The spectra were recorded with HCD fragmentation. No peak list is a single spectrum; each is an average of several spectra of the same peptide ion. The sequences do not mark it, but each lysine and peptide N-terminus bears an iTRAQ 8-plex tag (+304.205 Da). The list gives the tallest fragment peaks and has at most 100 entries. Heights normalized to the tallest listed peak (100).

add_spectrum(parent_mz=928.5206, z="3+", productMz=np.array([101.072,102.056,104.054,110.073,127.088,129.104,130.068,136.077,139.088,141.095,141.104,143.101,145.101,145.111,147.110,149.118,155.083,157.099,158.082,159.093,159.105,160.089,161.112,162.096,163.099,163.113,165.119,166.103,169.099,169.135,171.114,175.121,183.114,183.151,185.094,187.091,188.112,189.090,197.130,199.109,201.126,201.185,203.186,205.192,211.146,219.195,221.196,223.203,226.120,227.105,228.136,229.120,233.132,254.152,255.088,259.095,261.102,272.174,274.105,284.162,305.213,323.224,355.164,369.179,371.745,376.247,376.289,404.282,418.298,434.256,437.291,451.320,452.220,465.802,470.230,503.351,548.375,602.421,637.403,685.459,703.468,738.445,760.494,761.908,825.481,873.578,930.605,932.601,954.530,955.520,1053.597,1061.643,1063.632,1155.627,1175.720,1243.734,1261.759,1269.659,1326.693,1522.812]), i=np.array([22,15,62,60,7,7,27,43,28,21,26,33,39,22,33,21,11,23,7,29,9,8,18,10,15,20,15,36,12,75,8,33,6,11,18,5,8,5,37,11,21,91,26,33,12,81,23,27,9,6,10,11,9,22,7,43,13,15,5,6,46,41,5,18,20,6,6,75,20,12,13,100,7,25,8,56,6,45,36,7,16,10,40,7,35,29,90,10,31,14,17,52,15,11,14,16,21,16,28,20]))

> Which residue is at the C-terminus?
K = lysine.

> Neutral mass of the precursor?
Taking the proton mass 1.00728 off the m/z and then multiplying by 3 gives 2782.540 Da.

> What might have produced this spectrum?
VVVTGLGMLSPVGN(+0.98)TVESTWK
P(correct): 0.99

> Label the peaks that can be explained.
y(1) 451.320 | b(7) 930.605 | b(1) 404.282 | immonium M 104.054 | b(2) 503.351 | b(8) 1061.643 | intact tag 305.213 | b(3) 602.421 | b(5) 760.494 | y(2) 637.403 | y(4) 825.481 | y(5) 954.530 | immonium W 159.093 | b(6) 873.578 | y(9) 1326.693 | internal-PVG 254.152 | b(10) 1261.759 | y(11) 1522.812 | internal-PVGN(+0.98) 369.179 | y(6) 1053.597 | b(10)-H2O 1243.734 | y(8) 1269.659 | b(4) 703.468 | immonium E 102.056 | y(5) iso1 955.520 | y(3) 738.445 | internal-GLG 228.136 | internal-PVGN(+0.98)T 470.230 | y(11)++ 761.908 | b(4)-H2O 685.459 | a(1) 376.289 | internal-SPV 284.162 | internal-GN(+0.98)T 274.105

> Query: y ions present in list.
y1, y2, y3, y4, y5, y6, y8, y9 and y11.

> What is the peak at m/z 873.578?
The ion at m/z 873.578 is b(6), corresponding to the first 6 residues (VVVTGL), charge 1+.

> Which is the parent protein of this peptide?
3-oxoacyl-[acyl-carrier-protein] synthase 2 (fabF, P0AAI5), residues 6 to 26.